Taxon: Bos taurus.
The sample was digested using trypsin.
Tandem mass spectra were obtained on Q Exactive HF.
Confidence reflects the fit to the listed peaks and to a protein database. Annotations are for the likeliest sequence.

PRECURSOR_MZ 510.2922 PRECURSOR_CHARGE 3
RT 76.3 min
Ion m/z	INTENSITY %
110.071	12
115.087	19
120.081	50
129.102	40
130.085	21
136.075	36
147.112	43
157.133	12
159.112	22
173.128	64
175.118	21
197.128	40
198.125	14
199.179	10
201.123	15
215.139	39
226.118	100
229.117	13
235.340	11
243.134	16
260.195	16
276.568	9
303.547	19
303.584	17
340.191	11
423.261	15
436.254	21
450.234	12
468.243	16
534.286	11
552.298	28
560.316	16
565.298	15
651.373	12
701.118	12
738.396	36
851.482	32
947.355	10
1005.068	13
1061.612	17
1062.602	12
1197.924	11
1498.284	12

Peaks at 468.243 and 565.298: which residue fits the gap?
The peaks are 97.055 apart, matching proline (P) with residue mass 97.053.

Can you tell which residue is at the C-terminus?
The residue is lysine (K).

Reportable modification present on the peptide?
None.

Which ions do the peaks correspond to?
{"129.10": "y1-H2O+", "130.09": "y1-NH3+", "136.08": "Y immonium", "147.11": "y1+", "215.14": "a2+", "243.13": "b2+", "260.20": "y2+", "340.19": "b3+", "423.26": "y3+", "436.25": "int(LPQP)", "450.23": "b4-H2O+", "468.24": "b4+", "534.29": "y4-H2O+", "552.30": "y4+", "565.30": "b5+", "651.37": "y5+", "738.40": "y6+", "851.48": "y7+", "1061.61": "y9+"}

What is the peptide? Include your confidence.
{"ELPQPLLSVEYLK": "very strong, 99%"}

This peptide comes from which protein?
Rho GTPase-activating protein 18 (ARHGAP18, A0AAF6DLS1), residues 410 to 422.

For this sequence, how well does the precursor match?
The calculated m/z is 510.2922, so the error is 0.0 ppm.

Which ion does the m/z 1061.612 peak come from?
The signal at m/z 1061.612 corresponds to y9+, namely the last 9 residues (PLLSVEYLK), charge 1+.